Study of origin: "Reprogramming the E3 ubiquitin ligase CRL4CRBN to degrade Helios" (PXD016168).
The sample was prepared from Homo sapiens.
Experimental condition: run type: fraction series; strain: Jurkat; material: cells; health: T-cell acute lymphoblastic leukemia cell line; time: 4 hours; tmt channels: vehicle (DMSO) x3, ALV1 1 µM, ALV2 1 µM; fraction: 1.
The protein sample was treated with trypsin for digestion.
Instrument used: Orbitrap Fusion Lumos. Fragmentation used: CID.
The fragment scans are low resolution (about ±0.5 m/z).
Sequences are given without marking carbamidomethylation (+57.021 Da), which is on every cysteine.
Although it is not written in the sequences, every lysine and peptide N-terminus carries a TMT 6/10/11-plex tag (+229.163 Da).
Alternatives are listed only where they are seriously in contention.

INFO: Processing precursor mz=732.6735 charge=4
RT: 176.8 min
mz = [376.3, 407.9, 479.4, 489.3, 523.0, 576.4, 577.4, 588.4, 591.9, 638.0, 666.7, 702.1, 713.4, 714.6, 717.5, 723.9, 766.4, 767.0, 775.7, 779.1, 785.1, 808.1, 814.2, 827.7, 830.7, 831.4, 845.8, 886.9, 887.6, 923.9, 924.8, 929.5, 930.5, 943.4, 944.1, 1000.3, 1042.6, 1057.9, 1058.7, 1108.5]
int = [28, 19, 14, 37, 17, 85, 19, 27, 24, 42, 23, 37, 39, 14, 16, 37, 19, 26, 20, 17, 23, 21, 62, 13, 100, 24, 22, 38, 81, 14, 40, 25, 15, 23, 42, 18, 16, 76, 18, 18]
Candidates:
* CKPISMVGAEQLLLDTHSLK, 99%
Monoisotopic mass: 2926.6593 Da
Matched intensity: 62%
Precursor neutral mass: 2926.665 Da
Assigned peaks:
* 376.3 = y1
* 407.9 = y5²⁺
* 479.4 = b4²⁺
* 489.3 = y2
* 523.0 = b5²⁺
* 576.4 = y3
* 577.4 = y3+i
* 588.4 = b6²⁺
* 638.0 = b7²⁺
* 666.7 = b8²⁺
* 702.1 = b9²⁺
* 713.4 = y4
* 766.4 = b10²⁺
* 785.1 = b17³⁺
* 827.7 = y13²⁺
* 830.7 = b11²⁺
* 886.9 = b12²⁺
* 929.5 = y6
* 930.5 = y6+i
* 943.4 = b13²⁺
* 1000.3 = b14²⁺
* 1042.6 = y7
* 1057.9 = b15²⁺
* 1108.5 = b16²⁺